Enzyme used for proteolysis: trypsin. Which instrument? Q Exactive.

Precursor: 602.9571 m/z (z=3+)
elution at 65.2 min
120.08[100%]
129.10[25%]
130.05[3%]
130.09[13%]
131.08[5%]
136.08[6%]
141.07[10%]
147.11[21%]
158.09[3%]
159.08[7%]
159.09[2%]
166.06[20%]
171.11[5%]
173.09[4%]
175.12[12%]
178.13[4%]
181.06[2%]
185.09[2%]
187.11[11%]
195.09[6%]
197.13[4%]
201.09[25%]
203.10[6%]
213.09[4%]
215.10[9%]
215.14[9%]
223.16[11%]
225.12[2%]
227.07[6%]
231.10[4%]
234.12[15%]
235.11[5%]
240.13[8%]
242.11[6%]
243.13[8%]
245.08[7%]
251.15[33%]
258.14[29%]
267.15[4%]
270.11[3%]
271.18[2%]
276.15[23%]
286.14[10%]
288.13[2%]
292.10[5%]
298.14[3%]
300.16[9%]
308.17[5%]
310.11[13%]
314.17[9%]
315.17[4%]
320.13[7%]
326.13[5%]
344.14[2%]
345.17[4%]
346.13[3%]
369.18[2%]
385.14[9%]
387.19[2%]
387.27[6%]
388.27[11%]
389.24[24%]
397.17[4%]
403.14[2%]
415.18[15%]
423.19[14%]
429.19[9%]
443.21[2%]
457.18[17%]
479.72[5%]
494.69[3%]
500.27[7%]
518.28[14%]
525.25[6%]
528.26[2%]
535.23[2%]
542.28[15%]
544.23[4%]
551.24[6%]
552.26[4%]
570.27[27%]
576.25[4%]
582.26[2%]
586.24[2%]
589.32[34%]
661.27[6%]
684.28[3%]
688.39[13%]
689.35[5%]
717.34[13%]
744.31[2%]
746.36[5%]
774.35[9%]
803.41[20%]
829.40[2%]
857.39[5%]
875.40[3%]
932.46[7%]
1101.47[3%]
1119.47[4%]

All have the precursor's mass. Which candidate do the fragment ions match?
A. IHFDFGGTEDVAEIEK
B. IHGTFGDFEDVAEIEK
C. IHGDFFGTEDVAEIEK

Chosen: C (IHGDFFGTEDVAEIEK).

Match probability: 0.99
Peak labels:
- immonium F, 120.08
- y1-H2O, 129.10
- y1-NH3, 130.09
- internal GT-CO, 131.08
- internal GT-H2O, 141.07
- y1, 147.11
- internal GT, 159.08
- internal VA, 171.11
- internal AE-CO, 173.09
- internal DV-CO, 187.11
- internal HG, 195.09
- internal AE, 201.09
- internal TE-CO, 203.10
- internal TE-H2O, 213.09
- internal DV, 215.10
- internal EI-CO, 215.14
- a2, 223.16
- internal EI-H2O, 225.12
- internal ED-H2O, 227.07
- internal TE, 231.10
- internal EI, 243.13
- internal ED, 245.08
- b2, 251.15
- y2-H2O, 258.14
- y2, 276.15
- internal DVA, 286.14
- internal VAE, 300.16
- b3, 308.17
- internal HGD, 310.11
- internal AEI, 314.17
- internal GDF, 320.13
- internal EDV-H2O, 326.13
- internal EDV, 344.14
- internal TED, 346.13
- y3, 389.24
- internal GTED, 403.14
- internal EDVA, 415.18
- b4, 423.19
- internal AEIE, 443.21
- internal HGDF, 457.18
- y4-H2O, 500.27
- y4, 518.28
- a5, 542.28
- b10-H2O++, 551.24
- b5-H2O, 552.26
- b5, 570.27
- y5, 589.32
- y6, 688.39
- b6, 717.34
- a7, 746.36
- b7, 774.35
- y7, 803.41
- b8-H2O, 857.39
- b8, 875.40
- y8, 932.46
- b10-H2O, 1101.47
- b10, 1119.47